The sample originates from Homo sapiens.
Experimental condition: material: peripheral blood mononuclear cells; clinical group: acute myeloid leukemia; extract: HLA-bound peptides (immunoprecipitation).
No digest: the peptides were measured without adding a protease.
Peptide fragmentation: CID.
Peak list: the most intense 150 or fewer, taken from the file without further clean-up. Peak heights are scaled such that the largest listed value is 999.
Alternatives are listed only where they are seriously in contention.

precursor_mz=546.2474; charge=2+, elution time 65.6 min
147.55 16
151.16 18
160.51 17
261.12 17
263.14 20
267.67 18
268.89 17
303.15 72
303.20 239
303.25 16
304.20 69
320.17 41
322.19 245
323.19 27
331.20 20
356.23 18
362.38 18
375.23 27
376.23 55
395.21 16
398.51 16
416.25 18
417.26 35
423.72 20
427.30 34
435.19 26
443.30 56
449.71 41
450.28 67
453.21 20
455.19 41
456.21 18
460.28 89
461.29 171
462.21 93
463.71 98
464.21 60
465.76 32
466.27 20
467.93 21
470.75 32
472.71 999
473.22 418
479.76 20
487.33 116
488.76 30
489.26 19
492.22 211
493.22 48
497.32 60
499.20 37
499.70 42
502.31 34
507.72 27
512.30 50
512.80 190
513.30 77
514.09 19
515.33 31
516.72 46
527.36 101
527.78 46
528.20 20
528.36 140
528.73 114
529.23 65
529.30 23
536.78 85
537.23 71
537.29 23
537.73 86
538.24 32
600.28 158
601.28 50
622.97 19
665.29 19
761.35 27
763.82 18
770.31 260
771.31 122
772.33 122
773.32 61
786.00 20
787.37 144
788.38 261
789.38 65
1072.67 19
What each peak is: 322.19 y2 +RF, 600.28 y4 +YD, 772.33 y6 +GD, 320.17 b2 +YR, 492.22 b4 +GD, 770.31 b6 +YD, 463.71 b7 2+ +R, 456.21 y7-NH3 2+, 303.15 b2-NH3, 455.19 b7-NH3 2+, 537.73 parent-NH3 2+, 323.19 y2 M+1, 464.21 b7 2+ M+1, 493.22 b4 M+1, 538.24 parent-NH3 2+ M+1, 601.28 y4 M+1, 771.31 b6 M+1
Matches:
1) YRGDYDRF (90%)
PTMs: none
Molecular formula: C49H66N14O15
Mass error: -2.7 ppm
Intensity explained: 25%
Protein match: Heterogeneous nuclear ribonucleoprotein U-like protein 2 (HNRNPUL2, Q1KMD3)
Taxon: Homo sapiens